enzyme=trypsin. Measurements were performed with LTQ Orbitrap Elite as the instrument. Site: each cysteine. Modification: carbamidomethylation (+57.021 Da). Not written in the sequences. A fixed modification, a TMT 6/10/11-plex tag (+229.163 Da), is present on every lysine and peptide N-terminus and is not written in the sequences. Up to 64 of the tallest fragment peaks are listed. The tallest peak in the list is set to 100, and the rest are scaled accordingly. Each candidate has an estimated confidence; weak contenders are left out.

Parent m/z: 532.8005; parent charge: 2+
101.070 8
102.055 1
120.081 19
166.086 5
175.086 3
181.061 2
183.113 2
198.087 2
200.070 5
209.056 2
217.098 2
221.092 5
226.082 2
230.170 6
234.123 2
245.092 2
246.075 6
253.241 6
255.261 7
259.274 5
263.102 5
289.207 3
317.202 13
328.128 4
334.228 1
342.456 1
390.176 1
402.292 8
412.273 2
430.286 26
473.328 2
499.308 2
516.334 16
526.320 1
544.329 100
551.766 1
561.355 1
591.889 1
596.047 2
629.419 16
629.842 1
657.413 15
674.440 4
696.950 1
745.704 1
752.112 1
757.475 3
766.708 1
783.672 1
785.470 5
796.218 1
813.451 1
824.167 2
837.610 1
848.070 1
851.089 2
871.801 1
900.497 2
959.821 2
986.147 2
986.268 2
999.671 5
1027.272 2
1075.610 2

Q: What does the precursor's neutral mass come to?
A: Evaluating 2 × (m/z − 1.00728) gives 1063.586 Da.

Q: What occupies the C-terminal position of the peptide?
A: Phenylalanine, written F.

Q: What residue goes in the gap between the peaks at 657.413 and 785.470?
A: The step is 128.057; glutamine (Q) has residue mass 128.059 and matches it.

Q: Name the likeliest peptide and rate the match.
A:
#1 SINIQNF [0.99]

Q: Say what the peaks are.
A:
imm. Q: 101.070
imm. F: 120.081
y1: 166.086
cleaved tag: 230.170
y2-NH3: 263.102
a1: 289.207
b1: 317.202
y3-H2O: 390.176
a2: 402.292
b2-H2O: 412.273
b2: 430.286
a3: 516.334
b3-H2O: 526.320
b3: 544.329
a4: 629.419
b4: 657.413
a5: 757.475
b5: 785.470

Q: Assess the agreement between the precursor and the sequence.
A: The m/z calculates to 532.8005, so the error is 0.0 ppm.

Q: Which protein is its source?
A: Tektin (MGAL_10B025588, A0A8B6GPN2), residues 396 to 402.